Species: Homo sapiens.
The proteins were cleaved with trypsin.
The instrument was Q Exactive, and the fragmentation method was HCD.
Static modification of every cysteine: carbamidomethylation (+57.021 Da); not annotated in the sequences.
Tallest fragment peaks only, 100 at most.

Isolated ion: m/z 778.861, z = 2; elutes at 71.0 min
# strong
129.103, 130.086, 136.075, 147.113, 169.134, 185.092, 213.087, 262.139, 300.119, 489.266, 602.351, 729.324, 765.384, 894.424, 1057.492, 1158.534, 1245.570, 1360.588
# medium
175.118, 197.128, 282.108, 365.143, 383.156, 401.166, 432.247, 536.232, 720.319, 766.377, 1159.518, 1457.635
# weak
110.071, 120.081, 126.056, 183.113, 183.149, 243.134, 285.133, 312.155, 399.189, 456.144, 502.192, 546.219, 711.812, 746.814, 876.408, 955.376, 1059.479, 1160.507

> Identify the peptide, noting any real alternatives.
VPDSTYEM[Dioxidation]IGGLDK [probable, 90%]

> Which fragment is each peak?
147.11 y_1, 262.14 y_2, 432.25 y_4, 489.27 y_5, 602.35 y_6, 765.38 y_7, 894.42 y_8, 1057.49 y_9, 1158.53 y_10, 1245.57 y_11, 1360.59 y_12, 1457.64 y_13, 729.32 y_13^2+, 197.13 b_2, 312.16 b_3, 399.19 b_4, 955.38 b_8, 129.10 y_1-H2O, 130.09 y_1-NH3, 876.41 y_8-H2O, 720.32 y_13-H2O^2+, 169.13 a_2, 185.09 internal-PD-CO, 213.09 internal-PD, 282.11 internal-PDS-H2O, 300.12 internal-PDS, 401.17 internal-PDST, 456.14 internal-YEM[Dioxidation], 136.08 imm. Y

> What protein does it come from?
26S proteasome regulatory subunit 8 (PSMC5, P62195), residues 143 to 156.